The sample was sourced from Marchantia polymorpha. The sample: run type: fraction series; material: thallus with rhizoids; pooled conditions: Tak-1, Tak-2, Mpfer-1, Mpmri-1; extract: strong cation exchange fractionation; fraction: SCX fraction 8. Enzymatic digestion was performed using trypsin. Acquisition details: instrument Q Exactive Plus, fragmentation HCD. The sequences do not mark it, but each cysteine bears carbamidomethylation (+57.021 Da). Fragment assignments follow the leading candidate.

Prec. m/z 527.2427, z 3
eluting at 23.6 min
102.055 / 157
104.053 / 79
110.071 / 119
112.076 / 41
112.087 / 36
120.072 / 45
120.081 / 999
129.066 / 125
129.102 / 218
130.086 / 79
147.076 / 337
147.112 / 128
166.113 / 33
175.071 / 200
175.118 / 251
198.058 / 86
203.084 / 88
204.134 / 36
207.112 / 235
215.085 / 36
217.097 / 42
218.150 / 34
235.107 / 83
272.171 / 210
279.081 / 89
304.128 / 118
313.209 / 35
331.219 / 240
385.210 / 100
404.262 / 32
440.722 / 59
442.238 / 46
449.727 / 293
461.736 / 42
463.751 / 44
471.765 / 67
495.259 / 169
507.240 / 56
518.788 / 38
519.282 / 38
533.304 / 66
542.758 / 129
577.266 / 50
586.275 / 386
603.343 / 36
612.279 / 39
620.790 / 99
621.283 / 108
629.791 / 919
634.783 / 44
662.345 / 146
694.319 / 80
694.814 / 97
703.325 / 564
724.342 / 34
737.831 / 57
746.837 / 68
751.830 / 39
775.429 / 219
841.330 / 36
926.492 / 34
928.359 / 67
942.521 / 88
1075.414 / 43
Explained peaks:
ion	m/z
immonium F	120.081
y11++	629.791
y12++	703.325
y10++	586.275
a2+	147.076
y7++	449.727
y1+	175.118
y2+	331.219
internal SF-CO	207.112
b2+	175.071
immonium E	102.055
y9++	542.758
immonium H	110.071
b3-H2O+	304.128
y11-NH3++	621.283
y6++	385.210
y11-H2O++	620.790
y12-NH3++	694.814
internal SF	235.107
y12-H2O++	694.319
y13++	746.837
y7-H2O++	440.722
y13-H2O++	737.831
y8++	507.240
y10-H2O++	577.266
internal SF-H2O	217.097
immonium R-NH3	112.087
y2-H2O+	313.209
y2++	166.113
Match: SSFSSADEHSVDRR
Confidence: 99%
Mods: none; Mass error: +2.5 ppm; Bonds covered: 10 of 13; Protein match: carbonic anhydrase (AXG93_1865s1160, A0A176WG83); Position in protein: 58-71; Species: Marchantia polymorpha; Termini: one end was not made by the enzyme; Residues whose order the peaks leave open: H9-D12